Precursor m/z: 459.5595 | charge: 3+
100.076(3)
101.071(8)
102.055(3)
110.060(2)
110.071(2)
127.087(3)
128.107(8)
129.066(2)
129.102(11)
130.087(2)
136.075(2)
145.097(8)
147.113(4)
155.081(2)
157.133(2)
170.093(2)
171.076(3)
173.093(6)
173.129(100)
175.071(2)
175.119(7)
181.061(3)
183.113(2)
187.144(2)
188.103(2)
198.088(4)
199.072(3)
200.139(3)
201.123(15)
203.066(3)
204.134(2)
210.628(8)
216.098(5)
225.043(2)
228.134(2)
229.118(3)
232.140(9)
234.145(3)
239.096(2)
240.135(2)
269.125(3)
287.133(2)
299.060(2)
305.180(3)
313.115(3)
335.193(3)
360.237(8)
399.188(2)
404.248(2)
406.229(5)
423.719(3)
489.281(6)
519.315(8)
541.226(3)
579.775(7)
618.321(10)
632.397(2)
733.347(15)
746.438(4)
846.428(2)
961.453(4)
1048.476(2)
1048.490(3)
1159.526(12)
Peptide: SIQSDLDEEKGR
Estimated probability: 99%
Theoretical neutral mass: 1375.6579 Da | Share of listed intensity explained: 63% | Cleavages seen: 10 of 11 | Protein: Uncharacterized beta-barrel protein YwiB (ywiB, O07624) | Position in protein: 102-113 | Protein's organism: Bacillus subtilis | Residues whose order the peaks leave open: S1-I2
Ions assigned: 173.129 [a2+], 733.347 [y6+], 201.123 [b2+], 1159.526 [y10-NH3+], 618.321 [y5+], 232.140 [y2+], 360.237 [y3+], 101.071 [Imm-Q], 579.775 [y10-H2O++], 175.119 [y1+], 489.281 [y4+], 216.098 [internal QS], 198.088 [internal QS-H2O], 961.453 [y8+], 229.118 [internal DL], 1048.490 [y9+], 102.055 [Imm-E], 203.066 [internal SD], 423.719 [y7++], 846.428 [y7+], 399.188 [b4-NH3+], 183.113 [b2-H2O+], 188.103 [internal QS-CO], 175.071 [internal SD-CO]

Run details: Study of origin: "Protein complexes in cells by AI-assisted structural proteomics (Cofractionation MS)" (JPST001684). Sample from Bacillus subtilis subsp. subtilis str. 168. Experimental condition: strain: 168. Digested with trypsin. MS instrument: Q Exactive.